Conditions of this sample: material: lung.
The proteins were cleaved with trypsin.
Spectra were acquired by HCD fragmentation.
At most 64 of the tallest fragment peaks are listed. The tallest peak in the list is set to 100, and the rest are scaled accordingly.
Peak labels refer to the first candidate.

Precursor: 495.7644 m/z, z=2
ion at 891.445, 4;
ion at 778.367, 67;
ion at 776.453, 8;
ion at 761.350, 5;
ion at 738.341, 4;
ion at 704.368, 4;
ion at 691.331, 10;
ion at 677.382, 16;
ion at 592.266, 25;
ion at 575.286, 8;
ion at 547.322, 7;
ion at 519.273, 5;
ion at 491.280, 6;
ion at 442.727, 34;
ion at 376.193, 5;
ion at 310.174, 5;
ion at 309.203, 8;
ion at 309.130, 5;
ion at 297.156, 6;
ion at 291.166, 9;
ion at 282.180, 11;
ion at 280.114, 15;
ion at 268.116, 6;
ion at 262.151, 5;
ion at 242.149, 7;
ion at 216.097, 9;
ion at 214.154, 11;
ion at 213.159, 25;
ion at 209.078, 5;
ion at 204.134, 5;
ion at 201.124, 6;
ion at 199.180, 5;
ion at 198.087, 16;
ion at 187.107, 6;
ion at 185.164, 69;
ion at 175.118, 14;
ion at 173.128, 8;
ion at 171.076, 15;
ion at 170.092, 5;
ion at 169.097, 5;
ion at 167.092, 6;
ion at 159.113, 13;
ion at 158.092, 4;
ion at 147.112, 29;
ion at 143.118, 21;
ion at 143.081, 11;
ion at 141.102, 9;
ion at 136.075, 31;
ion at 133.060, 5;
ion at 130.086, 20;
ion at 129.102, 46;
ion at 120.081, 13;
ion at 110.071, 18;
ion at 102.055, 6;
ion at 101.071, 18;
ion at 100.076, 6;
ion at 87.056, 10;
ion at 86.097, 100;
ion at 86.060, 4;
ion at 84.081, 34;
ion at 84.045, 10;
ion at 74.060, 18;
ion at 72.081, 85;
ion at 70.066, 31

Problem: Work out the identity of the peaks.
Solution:
175.118 y1
262.151 y2
376.193 y3
592.266 y5
691.331 y6
778.367 y7
891.445 y8
213.159 b2
158.092 y1-NH3
282.180 b3-H2O
185.164 a2
159.113 int. SV-CO
169.097 int. SV-H2O
173.128 int. LS-CO
187.107 int. SV
201.124 int. LS
72.081 imm V
84.045 imm E-H2O
86.097 imm L/I
87.056 imm N
102.055 imm E

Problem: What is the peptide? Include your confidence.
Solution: VLSVSENSR
Posterior probability: 99%

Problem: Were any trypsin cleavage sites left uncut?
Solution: Missed sites: 0.

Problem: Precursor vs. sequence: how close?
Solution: Referenced to the computed m/z of 495.7644, the error is +0.1 ppm.